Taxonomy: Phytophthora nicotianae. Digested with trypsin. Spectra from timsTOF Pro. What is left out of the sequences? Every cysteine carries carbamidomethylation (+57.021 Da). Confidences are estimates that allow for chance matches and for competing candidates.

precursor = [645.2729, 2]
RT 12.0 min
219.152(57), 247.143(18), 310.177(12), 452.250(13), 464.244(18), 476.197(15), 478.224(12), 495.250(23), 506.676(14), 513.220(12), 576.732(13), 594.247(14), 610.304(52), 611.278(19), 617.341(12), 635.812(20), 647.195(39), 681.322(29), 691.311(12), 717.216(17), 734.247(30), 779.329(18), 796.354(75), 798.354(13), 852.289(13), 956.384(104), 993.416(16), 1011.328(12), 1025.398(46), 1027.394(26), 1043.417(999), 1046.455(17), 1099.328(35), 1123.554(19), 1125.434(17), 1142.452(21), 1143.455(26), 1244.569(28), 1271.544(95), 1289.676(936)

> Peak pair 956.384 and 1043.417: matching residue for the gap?
Delta = 87.033; match: serine (S) (residue mass 87.032).

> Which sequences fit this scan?
1. FVSCDADNAYK 0.90

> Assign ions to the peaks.
ion	m/z
y2	310.177
y4	495.250
y6	681.322
y7	796.354
y8	956.384
y9	1043.417
b2	247.143
b10	1143.455
y4-NH3	478.224
y7-NH3	779.329
y9-H2O	1025.398
b4-H2O	476.197
b10-H2O	1125.434
a2	219.152

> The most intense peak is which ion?
m/z 1043.417, ion y9, the last 9 residues (SCDADNAYK), charge 1+.

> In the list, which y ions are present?
y2, y4, y6, y7, y8 and y9.

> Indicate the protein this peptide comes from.
Uncharacterized protein (L914_16212, W2MLH1), residues 128 to 138 (other genes whose proteins hold it: 3).